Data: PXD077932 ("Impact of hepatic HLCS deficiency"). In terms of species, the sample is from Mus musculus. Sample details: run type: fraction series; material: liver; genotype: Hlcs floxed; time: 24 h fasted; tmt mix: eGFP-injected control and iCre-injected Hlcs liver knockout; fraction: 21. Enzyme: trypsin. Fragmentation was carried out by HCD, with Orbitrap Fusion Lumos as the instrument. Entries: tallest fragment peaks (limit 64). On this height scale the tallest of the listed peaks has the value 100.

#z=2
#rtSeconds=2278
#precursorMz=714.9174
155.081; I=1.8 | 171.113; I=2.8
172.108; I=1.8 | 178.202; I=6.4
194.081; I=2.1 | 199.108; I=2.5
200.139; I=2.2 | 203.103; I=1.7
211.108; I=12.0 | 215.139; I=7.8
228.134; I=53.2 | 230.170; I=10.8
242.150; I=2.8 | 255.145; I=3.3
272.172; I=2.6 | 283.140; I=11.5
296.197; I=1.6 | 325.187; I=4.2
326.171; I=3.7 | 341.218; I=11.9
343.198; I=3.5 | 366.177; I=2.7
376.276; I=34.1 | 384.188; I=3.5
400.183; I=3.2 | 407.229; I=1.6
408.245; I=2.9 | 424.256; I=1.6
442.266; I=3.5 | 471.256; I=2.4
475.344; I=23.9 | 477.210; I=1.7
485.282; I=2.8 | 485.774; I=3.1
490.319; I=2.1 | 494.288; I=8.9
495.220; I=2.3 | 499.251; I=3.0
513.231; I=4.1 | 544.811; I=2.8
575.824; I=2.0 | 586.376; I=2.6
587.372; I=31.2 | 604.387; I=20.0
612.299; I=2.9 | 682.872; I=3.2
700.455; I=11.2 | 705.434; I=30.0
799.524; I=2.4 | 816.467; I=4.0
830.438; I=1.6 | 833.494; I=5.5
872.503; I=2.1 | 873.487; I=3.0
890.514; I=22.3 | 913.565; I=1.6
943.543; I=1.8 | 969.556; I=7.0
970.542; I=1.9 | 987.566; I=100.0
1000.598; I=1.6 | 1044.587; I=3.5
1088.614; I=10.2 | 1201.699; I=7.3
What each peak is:
376.28,y1 +K(tmt)
475.34,y2 +V
604.39,y3 +E
705.43,y4 +T
833.49,y5 +Q
890.51,y6 +G
987.57,y7 +P
494.29,y7++
1088.61,y8 +T
544.81,y8++
1201.70,y9 +L
228.13,b2 +VQ
341.22,b3 +L
442.27,b4 +T
586.38,y3-H2O
816.47,y5-NH3
408.25,y5-H2O++
872.50,y6-H2O
873.49,y6-NH3
969.56,y7-H2O
970.54,y7-NH3
485.28,y7-H2O++
485.77,y7-NH3++
211.11,b2-NH3
424.26,b4-H2O
200.14,a2
155.08,internal-PG
171.11,internal-TP-CO
199.11,internal-TP
215.14,internal-LT
242.15,internal-QL
283.14,internal-PGQ
325.19,internal-QLT-H2O
343.20,internal-QLT
384.19,internal-TPGQ
513.23,internal-PGQTE
612.30,internal-PGQTEV
230.17,whole tag
Possible identities:
#1 VQLTPGQTEVK(tmt)	firm
Monoisotopic mass: 1427.8187 Da | Precursor error: +1.1 ppm | Share of listed intensity explained: 81% | Cleavages seen: 9 of 10 | Source protein: E3 ubiquitin-protein ligase UBR4 (Ubr4, A2AN08) | Residues: 3615-3625 | Order taken from the database: V1-Q2